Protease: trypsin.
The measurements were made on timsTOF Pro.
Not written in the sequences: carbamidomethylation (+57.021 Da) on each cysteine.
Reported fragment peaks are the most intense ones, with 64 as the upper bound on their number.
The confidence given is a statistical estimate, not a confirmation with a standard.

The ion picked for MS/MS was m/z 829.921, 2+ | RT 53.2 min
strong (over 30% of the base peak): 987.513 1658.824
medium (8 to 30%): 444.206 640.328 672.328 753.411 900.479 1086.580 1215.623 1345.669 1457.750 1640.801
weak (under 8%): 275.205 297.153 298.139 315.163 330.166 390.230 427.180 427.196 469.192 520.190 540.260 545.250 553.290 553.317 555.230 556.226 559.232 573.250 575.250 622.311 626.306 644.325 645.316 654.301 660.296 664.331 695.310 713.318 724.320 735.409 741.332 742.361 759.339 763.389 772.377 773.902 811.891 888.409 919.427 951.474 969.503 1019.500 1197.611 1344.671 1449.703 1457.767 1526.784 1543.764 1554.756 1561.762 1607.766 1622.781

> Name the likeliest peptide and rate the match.
NSLEEVSFISYDKK - 99%

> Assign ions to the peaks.
* 275.205 = y2
* 297.153 = b3-18
* 298.139 = b3-17
* 315.163 = b3
* 330.166 = int SLE
* 390.230 = y3
* 427.180 = b4-17
* 444.206 = b4
* 545.250 = a5
* 553.290 = y4
* 555.230 = b5-18
* 556.226 = b5-17
* 573.250 = b5
* 622.311 = y5-18
* 640.328 = y5
* 654.301 = b6-18
* 664.331 = y11-17^2+
* 735.409 = y6-18
* 741.332 = b7-18
* 753.411 = y6
* 759.339 = b7
* 888.409 = b8-18
* 900.479 = y7
* 969.503 = y8-18
* 987.513 = y8
* 1019.500 = b9
* 1086.580 = y9
* 1197.611 = y10-18
* 1215.623 = y10
* 1344.671 = y11
* 1457.750 = y12
* 1526.784 = y13-18
* 1658.824 = precursor

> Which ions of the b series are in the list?
b3, b4, b5, b7 and b9.